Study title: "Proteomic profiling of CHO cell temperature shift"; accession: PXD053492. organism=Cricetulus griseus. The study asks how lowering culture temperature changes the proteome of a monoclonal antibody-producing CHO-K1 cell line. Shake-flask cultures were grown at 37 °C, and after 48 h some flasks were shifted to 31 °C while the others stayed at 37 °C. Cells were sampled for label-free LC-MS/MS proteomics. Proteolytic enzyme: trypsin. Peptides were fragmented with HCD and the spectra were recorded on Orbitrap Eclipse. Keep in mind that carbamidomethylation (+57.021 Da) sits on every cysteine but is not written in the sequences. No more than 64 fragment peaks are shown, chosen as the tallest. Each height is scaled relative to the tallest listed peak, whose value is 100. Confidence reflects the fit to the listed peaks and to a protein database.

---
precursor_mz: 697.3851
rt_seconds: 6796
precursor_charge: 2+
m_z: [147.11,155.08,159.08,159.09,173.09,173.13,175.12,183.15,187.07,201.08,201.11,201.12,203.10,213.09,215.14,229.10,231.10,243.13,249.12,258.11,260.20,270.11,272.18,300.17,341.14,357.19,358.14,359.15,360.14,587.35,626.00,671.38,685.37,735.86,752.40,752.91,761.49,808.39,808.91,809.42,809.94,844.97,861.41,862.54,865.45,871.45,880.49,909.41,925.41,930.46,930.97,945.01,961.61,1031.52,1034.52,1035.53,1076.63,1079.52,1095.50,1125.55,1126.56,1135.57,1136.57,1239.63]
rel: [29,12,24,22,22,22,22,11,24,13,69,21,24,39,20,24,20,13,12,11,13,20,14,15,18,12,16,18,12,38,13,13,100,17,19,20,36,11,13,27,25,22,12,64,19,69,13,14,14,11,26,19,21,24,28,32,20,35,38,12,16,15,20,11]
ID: YGPDVTGALFILK
Conf.: fairly high, 90%
Modified residues: none
Formula: C67H104N14O18
Theoretical neutral mass: 1392.7653 Da
Error: -6.9 ppm
Matched intensity: 15%
Bonds covered: 7 of 12
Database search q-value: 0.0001
Order taken from the database: Y1-G2, G7-I11
Labelled peaks: 147.11 y(1) | 260.20 y(2) | 587.35 y(11)^2+ | 761.49 y(7) | 862.54 y(8) | 961.61 y(9) | 1076.63 y(10)